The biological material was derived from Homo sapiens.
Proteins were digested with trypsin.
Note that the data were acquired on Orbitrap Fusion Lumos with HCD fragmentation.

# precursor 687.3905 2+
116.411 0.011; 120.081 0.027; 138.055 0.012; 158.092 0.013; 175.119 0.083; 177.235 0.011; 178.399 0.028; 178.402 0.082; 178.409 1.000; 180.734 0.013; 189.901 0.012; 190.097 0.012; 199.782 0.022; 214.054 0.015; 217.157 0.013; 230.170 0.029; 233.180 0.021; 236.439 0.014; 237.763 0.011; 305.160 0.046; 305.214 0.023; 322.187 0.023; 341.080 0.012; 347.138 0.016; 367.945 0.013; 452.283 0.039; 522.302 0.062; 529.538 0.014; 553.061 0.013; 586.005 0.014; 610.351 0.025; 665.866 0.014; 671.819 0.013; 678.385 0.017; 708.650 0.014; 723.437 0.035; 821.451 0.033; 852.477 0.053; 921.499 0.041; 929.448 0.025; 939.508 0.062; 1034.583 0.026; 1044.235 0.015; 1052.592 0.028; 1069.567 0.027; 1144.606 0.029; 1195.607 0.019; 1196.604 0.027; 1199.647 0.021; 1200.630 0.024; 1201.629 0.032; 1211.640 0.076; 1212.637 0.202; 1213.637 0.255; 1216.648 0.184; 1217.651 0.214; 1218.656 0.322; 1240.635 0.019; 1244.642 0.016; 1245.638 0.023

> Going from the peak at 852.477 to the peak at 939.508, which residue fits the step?
The gap amounts to 87.031; the matching residue is serine (S) at residue mass 87.032.

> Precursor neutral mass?
1372.766 Da [(m/z − 1.00728) × 2].

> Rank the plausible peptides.
[TMTpro]-FTGLESIFR
Posterior probability: 0.99

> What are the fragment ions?
120.081 [immonium F] | 158.092 [y1-17] | 175.119 [y1] | 305.160 [y2-17] | 305.214 [tag ion] | 322.187 [y2] | 452.283 [b1] | 522.302 [y4] | 610.351 [b3] | 678.385 [parent-18(2+)] | 723.437 [b4] | 821.451 [y7] | 852.477 [b5] | 921.499 [b6-18] | 939.508 [b6] | 1034.583 [b7-18] | 1052.592 [b7]